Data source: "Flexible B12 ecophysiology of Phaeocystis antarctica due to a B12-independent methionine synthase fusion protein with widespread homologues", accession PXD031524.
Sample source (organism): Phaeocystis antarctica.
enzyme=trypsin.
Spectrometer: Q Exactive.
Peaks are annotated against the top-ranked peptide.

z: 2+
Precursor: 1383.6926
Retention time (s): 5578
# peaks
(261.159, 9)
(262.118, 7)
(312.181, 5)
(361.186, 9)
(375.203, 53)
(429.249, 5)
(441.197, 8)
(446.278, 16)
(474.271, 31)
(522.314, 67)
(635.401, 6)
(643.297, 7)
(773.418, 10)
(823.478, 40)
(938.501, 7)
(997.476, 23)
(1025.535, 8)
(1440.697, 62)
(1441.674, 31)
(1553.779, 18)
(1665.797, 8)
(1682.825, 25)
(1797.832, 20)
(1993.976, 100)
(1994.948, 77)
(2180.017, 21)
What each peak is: 1993.98: y18, 522.31: y4, 1440.70: y13, 375.20: b3, 823.48: y7, 474.27: b4, 1682.83: y15, 997.48: y18²⁺, 2180.02: y20, 1797.83: y16, 1553.78: y14, 446.28: a4, 773.42: b7, 361.19: int. FNV, 261.16: b2, 441.20: int. EPVD, 1025.54: y9, 1665.80: y15-NH3, 938.50: y8, 262.12: int. FN, 635.40: y5, 312.18: y2
Rank 1: IFNVLGEPVDELGPC[Carbamidomethyl]TSDSTLPIHR
Assignment confidence: secure
Runners-up: none close
Mass error: +0.4 ppm
Matched intensity: 82%
From protein: ATP synthase subunit beta (atpB, G9FI98)